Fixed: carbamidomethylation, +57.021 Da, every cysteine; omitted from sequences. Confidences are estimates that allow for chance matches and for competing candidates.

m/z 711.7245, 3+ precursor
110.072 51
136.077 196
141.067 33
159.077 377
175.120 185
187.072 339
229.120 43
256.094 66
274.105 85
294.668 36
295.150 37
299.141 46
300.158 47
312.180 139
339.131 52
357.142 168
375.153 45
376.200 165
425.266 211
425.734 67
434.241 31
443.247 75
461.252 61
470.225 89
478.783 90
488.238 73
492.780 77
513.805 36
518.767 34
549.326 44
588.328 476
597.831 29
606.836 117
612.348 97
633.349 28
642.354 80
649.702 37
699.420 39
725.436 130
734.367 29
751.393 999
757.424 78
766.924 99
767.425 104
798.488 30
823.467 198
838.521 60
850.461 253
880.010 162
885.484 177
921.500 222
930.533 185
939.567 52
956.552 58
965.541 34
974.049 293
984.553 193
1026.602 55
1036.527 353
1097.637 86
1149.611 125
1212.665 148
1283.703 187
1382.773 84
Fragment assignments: y1 = 175.120, y2 = 312.180, y3 = 425.266, y4 = 588.328, y4^2 = 294.668, y5 = 751.393, y5^2 = 376.200, y6 = 850.461, y6^2 = 425.734, y7 = 921.500, y7^2 = 461.252, y8 = 1036.527, y8^2 = 518.767, y9 = 1149.611, y12^2 = 766.924, y13^2 = 823.467, y14^2 = 880.010, y15^2 = 930.533, y16^2 = 974.049, y16^3 = 649.702, b2 = 187.072, b3 = 274.105, b4 = 375.153, b5 = 488.238, b7 = 757.424, b8 = 885.484, b8^2 = 443.247, b9 = 984.553, b9^2 = 492.780, b10 = 1097.637, b10^2 = 549.326, b11 = 1212.665, b11^2 = 606.836, b12 = 1283.703, b12^2 = 642.354, b13 = 1382.773, y2-NH3 = 295.150, y5-NH3 = 734.367, y16-NH3^2 = 965.541, b3-H2O = 256.094, b4-H2O = 357.142, b5-H2O = 470.225, b8-H2O^2 = 434.241, b11-H2O^2 = 597.831, b12-H2O^2 = 633.349, a2 = 159.077, a9 = 956.552, int. LD = 229.120, int. LDA = 300.158, imm H = 110.072, imm Y = 136.077, y12^2 isotope = 767.425
Interpretation: DASTLIRQVLDAVYYLHR
Certainty: near certain
Modified residues: none
Formula: C96H153N27O28
Monoisotopic mass: 2132.1378 Da
Share of listed intensity explained: 91%
Bonds covered: 16 of 17
Protein's organism: Homo sapiens
Neutral mass: 2132.152 Da

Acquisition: Derived from Homo sapiens. The peptides result from digestion with trypsin. Fragmentation | HCD.